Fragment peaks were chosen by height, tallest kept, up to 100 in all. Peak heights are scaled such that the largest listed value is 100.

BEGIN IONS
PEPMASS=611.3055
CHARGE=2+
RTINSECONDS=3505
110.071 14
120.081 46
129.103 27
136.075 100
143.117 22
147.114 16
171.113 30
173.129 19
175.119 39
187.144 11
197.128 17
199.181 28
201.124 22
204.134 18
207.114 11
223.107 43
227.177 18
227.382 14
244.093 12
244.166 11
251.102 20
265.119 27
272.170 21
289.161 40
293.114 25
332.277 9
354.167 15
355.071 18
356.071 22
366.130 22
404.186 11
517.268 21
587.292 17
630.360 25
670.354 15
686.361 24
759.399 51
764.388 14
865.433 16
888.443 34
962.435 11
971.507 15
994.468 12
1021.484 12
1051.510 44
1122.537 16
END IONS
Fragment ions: y1 = 175.12; y2 = 289.16; y3 = 404.19; y4 = 517.27; y5 = 630.36; y6 = 759.40; y7 = 888.44; y8 = 1051.51; y9 = 1122.54; b2 = 171.11; a2 = 143.12; int LL-CO = 199.18; int LL = 227.18; int YE-CO = 265.12; int YE = 293.11; imm. Y = 136.08
Top candidate: VAYEELLDNR
Probability: 90%
Alternative assignments: -
Modified residues: none; Chemical formula: C53H84N14O19; Calculated monoisotopic mass: 1220.6037 Da; Matched intensity: 49%; Backbone bonds with an ion: 9 of 9; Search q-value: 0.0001; Order not shown by the fragments: none

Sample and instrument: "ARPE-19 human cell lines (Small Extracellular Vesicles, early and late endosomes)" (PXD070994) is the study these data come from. The sample was sourced from Homo sapiens. Sample details: strain: ARPE-19; material: late endosomes; genotype: wild type. Protein cleavage by trypsin. MS used: Q Exactive HF.